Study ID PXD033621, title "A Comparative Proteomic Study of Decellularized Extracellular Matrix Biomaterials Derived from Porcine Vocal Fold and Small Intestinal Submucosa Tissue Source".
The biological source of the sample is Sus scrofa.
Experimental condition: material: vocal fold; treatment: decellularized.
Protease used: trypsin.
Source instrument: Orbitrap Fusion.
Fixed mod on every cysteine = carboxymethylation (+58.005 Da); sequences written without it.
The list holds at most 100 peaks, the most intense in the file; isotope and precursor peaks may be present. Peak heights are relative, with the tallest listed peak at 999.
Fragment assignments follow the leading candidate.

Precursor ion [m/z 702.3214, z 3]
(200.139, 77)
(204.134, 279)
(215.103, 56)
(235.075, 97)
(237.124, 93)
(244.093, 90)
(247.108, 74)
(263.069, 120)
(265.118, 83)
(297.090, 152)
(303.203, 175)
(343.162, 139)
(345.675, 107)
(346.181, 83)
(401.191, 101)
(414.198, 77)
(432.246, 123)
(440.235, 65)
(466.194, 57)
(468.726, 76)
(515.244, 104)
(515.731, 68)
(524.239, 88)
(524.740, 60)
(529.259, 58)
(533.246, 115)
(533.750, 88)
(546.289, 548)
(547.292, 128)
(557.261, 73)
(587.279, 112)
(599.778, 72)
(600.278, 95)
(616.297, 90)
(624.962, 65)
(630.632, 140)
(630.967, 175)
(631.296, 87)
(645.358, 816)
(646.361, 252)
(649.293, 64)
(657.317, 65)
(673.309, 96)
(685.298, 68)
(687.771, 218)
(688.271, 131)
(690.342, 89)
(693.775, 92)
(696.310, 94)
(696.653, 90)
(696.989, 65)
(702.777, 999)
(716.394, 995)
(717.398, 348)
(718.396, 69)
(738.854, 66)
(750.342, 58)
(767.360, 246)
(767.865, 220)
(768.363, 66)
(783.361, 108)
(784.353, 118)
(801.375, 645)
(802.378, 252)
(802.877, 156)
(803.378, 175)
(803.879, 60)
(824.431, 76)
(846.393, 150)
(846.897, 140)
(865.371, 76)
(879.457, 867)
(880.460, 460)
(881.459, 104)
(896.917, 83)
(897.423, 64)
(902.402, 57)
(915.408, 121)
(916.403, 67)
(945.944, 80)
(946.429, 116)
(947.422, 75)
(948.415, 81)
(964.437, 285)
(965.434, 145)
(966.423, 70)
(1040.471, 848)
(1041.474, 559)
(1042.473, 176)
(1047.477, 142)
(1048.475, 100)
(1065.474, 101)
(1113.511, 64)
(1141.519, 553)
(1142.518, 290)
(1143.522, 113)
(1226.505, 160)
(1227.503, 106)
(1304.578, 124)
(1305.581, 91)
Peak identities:
ion	m/z
y2	204.134
y3	303.203
y4	432.246
y5	546.289
y6	645.358
y7	716.394
y8	879.457
y8 2+	440.235
y9	1040.471
y10	1141.519
y11	1304.578
b2	215.103
b5	515.244
b6	616.297
b7	673.309
b8	801.375
b8 2+	401.191
b9	964.437
b10 2+	533.246
b11	1226.505
y5-NH3	529.259
b8-H2O	783.361
b8-NH3	784.353
b9-H2O	946.429
b10-H2O	1047.477
b10-H2O 2+	524.239
int. TC-CO	235.075
int. YT-CO	237.124
int. NE	244.093
int. YT-H2O	247.108
int. TC	263.069
int. YT	265.118
int. VNE	343.162
int. AVNE	414.198
b10-H2O 2+ M+1	524.740
b10 2+ M+1	533.750
y5 M+1	547.292
y6 M+1	646.361
y7 M+1	717.398
y7 M+2	718.396
b8 M+1	802.378
b8 M+2	803.378
y8 M+1	880.460
y8 M+2	881.459
b9 M+1	965.434
y9 M+1	1041.474
y9 M+2	1042.473
b10-H2O M+1	1048.475
y10 M+1	1142.518
y10 M+2	1143.522
b11 M+1	1227.503
y11 M+1	1305.581
Sequence: VDKGDTGQYTCYAVNEVGK, 99%
Modifications: only the fixed ones | Chemical formula: C89H137N23O34S | Error: +0.2 ppm | Matched intensity: 68% | Cleavages seen: 14 of 18 | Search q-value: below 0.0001 | Neutral mass: 2103.942 Da